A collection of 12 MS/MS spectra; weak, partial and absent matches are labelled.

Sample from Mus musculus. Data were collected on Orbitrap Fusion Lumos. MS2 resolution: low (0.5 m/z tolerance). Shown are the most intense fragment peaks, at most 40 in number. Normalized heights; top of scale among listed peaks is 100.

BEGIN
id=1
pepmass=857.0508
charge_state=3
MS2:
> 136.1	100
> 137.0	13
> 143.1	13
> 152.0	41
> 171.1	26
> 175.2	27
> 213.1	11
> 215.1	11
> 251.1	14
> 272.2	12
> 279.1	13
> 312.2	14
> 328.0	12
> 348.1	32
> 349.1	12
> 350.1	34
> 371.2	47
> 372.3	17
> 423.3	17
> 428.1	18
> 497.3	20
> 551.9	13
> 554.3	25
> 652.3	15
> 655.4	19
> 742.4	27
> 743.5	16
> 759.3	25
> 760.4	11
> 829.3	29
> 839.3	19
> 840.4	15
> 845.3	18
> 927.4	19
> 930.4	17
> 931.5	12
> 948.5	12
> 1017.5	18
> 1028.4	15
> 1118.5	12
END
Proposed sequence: none found
Measured neutral mass: 2568.131 Da

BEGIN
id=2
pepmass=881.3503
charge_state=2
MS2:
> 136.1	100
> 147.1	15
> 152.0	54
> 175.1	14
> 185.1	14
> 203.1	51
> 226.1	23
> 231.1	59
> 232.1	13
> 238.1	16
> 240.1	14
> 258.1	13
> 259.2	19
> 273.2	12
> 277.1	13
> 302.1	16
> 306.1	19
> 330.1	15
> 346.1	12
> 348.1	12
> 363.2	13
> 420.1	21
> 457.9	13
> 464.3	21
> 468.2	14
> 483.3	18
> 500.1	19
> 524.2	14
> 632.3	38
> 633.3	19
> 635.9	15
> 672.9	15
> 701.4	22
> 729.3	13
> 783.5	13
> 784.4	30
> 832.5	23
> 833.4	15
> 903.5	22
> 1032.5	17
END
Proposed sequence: TEANSEEAMS(+79.97)PATSEK
Match confidence: very strong, 99%
Calculated monoisotopic mass: 1760.6812 Da
Bond coverage: 5 of 15
Measured neutral mass: 1760.686 Da
Fragment annotation:
* 231.1 = b2
* 203.1 = a2
* 632.3 = y6 or b6
* 701.4 = y7-H3PO4
* 903.5 = y9-H3PO4
* 464.3 = y4
* 259.2 = y2-NH3
* 1032.5 = y10-H3PO4 or b10-H3PO4
* 302.1 = b3
* 147.1 = y1
* 258.1 = y2-H2O
* 363.2 = y3
* 346.1 = y3-NH3

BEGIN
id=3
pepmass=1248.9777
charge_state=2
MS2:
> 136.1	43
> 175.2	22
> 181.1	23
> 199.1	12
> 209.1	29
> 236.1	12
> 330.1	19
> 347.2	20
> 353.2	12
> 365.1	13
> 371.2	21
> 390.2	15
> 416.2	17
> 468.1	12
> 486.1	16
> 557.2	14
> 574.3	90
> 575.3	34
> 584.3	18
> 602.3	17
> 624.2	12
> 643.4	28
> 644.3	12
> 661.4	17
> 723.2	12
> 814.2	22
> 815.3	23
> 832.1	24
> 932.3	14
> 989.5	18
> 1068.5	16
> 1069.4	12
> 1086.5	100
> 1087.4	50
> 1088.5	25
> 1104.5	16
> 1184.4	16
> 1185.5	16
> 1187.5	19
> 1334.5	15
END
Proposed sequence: unknown
Measured neutral mass: 2495.941 Da

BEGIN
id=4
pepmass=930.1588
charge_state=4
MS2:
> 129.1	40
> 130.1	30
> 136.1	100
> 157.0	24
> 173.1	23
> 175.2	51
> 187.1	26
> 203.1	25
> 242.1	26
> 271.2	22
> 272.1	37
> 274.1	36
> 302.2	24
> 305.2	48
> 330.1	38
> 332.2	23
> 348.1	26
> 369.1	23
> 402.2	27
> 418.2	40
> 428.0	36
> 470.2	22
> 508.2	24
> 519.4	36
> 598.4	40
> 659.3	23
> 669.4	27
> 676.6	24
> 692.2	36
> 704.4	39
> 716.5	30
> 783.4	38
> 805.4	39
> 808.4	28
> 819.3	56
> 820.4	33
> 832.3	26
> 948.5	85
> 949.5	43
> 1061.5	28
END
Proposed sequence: none found
Measured neutral mass: 3716.606 Da

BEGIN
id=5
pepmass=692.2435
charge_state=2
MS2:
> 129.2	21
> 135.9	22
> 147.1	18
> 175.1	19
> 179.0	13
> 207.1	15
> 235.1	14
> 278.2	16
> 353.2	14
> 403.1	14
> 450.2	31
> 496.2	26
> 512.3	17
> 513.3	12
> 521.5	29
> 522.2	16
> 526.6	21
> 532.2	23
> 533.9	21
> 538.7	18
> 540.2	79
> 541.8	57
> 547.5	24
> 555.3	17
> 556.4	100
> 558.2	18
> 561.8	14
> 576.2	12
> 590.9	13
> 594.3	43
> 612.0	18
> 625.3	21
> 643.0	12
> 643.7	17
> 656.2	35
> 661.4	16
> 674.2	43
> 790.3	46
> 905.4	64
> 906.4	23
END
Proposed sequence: SSS(+79.97)HDEEENNR
Match confidence: weak, 60%
Next best: SS(+79.97)SHDEEENNR, very weak, 30%; S(+79.97)SSHDEEENNR, very weak, 10%
Localization is not certain.
Measured neutral mass: 1382.472 Da
Fragment annotation under the best match:
* 556.4 = b10-H3PO4 2+ or y9-H3PO4 2+
* 905.4 = y7
* 790.3 = y6
* 594.3 = b5
* 496.2 = b5-H3PO4
* 532.2 = y4
* 906.4 = y7 isotope
* 625.3 = b6-H3PO4
* 175.1 = b2 or y1
* 147.1 = a2
* 643.7 = prec-H3PO4 2+
* 661.4 = y5
* 403.1 = y3
* 576.2 = b5-H2O

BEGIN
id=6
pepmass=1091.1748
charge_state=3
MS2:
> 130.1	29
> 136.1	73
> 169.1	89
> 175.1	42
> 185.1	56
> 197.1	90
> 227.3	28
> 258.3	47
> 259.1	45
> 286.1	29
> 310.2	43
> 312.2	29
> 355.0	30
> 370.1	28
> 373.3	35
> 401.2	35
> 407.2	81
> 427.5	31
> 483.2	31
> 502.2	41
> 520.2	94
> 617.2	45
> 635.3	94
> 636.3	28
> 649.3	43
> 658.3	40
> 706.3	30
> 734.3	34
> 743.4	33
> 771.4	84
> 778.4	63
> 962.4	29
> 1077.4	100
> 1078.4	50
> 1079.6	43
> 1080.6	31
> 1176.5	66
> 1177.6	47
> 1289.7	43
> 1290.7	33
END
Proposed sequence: not identified
Measured neutral mass: 3270.503 Da

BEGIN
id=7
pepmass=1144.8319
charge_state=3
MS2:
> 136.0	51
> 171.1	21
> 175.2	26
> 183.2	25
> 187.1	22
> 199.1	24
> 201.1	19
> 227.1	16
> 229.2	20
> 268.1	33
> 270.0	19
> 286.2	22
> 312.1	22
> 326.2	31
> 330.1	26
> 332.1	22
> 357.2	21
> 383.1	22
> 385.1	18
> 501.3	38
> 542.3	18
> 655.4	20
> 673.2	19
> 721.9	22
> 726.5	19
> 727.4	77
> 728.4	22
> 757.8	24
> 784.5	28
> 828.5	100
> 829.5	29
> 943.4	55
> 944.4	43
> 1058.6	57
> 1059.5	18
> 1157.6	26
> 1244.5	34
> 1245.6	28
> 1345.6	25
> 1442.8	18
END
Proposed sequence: no peptide assigned
Measured neutral mass: 3431.474 Da

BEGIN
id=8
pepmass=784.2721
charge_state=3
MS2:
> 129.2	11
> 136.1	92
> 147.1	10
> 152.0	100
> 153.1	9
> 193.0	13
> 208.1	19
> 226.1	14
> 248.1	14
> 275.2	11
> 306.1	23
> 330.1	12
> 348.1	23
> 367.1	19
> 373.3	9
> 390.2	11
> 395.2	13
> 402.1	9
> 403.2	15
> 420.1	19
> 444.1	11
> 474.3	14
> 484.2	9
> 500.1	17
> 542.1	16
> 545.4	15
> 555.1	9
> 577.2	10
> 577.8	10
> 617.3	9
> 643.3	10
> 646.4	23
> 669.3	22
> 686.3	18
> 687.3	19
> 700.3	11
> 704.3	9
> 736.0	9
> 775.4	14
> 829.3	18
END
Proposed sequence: SDREET(+79.97)ES(+79.97)S(+79.97)EGEETAAGAGAK
Match confidence: moderate, 80%
Next best: S(+79.97)DREETES(+79.97)S(+79.97)EGEETAAGAGAK, very weak, 15%
Localization is not certain.
Measured neutral mass: 2349.794 Da
Fragment annotation under the best match:
* 646.4 = y8
* 829.3 = b7-H3PO4
* 403.2 = y5
* 545.4 = y7
* 775.4 = y9
* 474.3 = y6
* 700.3 = b6-H3PO4
* 129.2 = y1-H2O
* 275.2 = y3
* 147.1 = y1
* 617.3 = b5

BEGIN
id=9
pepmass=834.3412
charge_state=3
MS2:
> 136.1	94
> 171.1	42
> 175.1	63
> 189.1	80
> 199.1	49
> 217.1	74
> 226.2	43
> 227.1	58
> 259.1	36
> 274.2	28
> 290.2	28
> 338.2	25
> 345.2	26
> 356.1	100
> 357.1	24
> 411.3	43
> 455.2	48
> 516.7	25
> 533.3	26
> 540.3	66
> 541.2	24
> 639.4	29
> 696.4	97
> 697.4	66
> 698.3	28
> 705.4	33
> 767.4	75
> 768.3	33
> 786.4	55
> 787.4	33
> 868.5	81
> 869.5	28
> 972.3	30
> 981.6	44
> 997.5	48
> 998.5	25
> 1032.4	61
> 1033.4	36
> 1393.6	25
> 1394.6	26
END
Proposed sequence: SEQPEEVLS(+79.97)S(+79.97)EEETAGVEHVR
Match confidence: very strong, 98%
Calculated monoisotopic mass: 2500.0044 Da
Bond coverage: 11 of 20
Measured neutral mass: 2500.002 Da
Fragment annotation:
* 696.4 = y6
* 868.5 = y8
* 189.1 = a2
* 767.4 = y7
* 217.1 = b2
* 540.3 = y4
* 175.1 = y1
* 997.5 = y9
* 981.6 = b17 2+ or y17-H3PO4 2+
* 411.3 = y3
* 768.3 = y7 isotope
* 972.3 = b17-H2O 2+
* 639.4 = y5
* 869.5 = y8 isotope
* 274.2 = y2
* 345.2 = b3
* 998.5 = y9 isotope
* 541.2 = y4 isotope

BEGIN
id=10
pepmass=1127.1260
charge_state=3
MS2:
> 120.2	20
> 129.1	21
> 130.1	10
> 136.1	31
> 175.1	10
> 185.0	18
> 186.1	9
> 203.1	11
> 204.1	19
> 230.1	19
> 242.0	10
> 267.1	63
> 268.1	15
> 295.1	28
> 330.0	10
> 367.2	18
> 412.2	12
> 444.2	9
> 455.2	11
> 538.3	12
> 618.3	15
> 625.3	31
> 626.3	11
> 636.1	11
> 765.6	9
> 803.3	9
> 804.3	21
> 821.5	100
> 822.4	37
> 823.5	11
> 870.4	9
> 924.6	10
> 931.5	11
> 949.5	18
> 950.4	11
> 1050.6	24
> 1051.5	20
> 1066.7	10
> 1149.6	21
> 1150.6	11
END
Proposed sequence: unassigned
Measured neutral mass: 3378.356 Da

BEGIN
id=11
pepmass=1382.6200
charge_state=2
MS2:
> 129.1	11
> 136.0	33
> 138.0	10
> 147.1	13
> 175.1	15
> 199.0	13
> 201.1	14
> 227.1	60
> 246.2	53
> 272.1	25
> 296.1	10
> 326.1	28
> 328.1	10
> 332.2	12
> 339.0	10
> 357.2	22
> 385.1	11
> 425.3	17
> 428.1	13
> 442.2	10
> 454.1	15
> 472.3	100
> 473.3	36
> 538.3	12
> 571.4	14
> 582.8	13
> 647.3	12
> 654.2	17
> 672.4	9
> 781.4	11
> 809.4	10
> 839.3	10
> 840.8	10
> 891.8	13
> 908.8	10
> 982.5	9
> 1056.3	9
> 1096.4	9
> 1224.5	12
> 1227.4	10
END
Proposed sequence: unknown
Measured neutral mass: 2763.225 Da

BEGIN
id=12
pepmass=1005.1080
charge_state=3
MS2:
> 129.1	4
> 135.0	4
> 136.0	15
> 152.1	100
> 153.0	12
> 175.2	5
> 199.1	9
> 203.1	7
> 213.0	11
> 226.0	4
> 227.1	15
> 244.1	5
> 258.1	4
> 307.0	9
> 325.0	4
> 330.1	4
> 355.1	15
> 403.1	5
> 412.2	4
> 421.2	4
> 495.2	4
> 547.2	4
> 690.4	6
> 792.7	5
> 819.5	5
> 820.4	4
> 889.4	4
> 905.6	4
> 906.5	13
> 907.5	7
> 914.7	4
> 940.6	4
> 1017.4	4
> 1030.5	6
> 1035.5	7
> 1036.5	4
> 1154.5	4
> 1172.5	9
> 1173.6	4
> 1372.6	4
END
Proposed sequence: unassigned
Measured neutral mass: 3012.302 Da